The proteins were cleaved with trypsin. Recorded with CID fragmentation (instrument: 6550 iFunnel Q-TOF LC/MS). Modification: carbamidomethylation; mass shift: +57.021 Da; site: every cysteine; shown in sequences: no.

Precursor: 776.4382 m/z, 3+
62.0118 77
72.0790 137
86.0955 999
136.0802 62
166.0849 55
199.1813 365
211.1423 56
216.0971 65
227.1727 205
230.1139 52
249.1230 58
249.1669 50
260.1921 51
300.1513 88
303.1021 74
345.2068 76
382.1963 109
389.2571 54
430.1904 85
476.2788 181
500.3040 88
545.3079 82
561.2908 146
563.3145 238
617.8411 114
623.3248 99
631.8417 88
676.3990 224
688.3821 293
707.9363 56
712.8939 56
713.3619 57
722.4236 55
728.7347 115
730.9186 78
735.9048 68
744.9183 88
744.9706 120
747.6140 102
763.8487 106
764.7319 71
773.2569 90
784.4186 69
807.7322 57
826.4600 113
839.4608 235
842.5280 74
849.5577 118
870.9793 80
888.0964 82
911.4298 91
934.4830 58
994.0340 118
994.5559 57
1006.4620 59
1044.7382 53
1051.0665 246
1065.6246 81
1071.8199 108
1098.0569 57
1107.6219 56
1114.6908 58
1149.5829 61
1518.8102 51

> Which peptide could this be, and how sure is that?
LLNDSLQDHLLLLYLSSITR (high)

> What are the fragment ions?
86.0955: imm(L/I), 199.1813: a2, 227.1727: b2, 389.2571: y3, 430.1904: internal-LNDS, 476.2788: y4, 545.3079: y5-18, 563.3145: y5, 623.3248: b11-17^2, 631.8417: b11^2, 676.3990: y6, 688.3821: b12^2, 735.9048: b13-18^2, 744.9183: b13^2, 784.4186: b7, 826.4600: b14^2, 839.4608: y7, 994.0340: y17^2, 1051.0665: y18^2, 1065.6246: y9, 1107.6219: y19^2, 1149.5829: b10

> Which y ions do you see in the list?
y3, y4, y5, y6, y7, y9, y17, y18 and y19.

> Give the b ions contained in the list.
b2, b7, b10, b11, b12, b13 and b14.